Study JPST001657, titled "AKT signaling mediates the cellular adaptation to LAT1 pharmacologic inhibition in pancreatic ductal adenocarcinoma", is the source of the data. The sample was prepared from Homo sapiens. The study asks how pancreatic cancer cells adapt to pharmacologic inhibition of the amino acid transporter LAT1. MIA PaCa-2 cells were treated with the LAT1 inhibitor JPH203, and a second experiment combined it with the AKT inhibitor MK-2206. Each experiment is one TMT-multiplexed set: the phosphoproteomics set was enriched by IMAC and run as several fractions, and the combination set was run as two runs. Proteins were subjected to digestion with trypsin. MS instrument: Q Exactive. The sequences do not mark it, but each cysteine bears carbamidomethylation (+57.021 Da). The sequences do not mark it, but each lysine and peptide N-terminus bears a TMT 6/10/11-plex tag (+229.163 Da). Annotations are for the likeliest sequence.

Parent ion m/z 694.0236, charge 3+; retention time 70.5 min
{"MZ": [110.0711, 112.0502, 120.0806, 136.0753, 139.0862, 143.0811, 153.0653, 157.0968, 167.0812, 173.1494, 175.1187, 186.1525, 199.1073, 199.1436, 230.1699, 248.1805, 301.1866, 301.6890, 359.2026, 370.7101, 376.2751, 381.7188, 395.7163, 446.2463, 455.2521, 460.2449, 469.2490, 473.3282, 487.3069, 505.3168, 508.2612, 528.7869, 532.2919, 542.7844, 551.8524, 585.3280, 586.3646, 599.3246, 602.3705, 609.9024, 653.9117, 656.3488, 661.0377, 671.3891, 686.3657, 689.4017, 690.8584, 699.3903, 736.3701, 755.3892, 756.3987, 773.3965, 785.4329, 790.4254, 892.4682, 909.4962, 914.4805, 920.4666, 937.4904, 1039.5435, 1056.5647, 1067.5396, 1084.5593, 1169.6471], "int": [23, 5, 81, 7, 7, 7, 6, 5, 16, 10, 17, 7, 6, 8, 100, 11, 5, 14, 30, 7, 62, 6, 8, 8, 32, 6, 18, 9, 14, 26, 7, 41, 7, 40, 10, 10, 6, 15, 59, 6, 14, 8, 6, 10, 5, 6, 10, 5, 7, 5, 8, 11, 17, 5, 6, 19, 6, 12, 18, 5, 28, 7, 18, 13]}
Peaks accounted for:
y1 +K	376.2751
y2 +E	505.3168
y3 +P	602.3705
y3^2	301.6890
b5	790.4254
b5^2	395.7163
b6 +F	937.4904
b6^2	469.2490
b7 +F	1084.5593
b7^2	542.7844
b8^2 +L	599.3246
b9^2 +N	656.3488
y2-H2O	487.3069
y4-H3PO4	671.3891
y5-H3PO4	785.4329
b4-NH3	686.3657
b5-NH3	773.3965
b6-NH3	920.4666
b6-H2O^2	460.2449
b7-NH3	1067.5396
b10-H3PO4^2	690.8584
a6	909.4962
a7	1056.5647
int(RTT)	359.2026
F immonium	120.0806
intact tag	230.1699
Possible sequences:
1. DRTTSFFLNS(ph)PEK	near certain, 98%
Mods: phosphorylation on S10
Chemical formula: C84[13C]8H145N20[15N]2O30P
Theoretical neutral mass: 2079.0444 Da
Precursor mass error: +2.2 ppm
Share of listed intensity explained: 63%
Backbone bonds with an ion: 8 of 12
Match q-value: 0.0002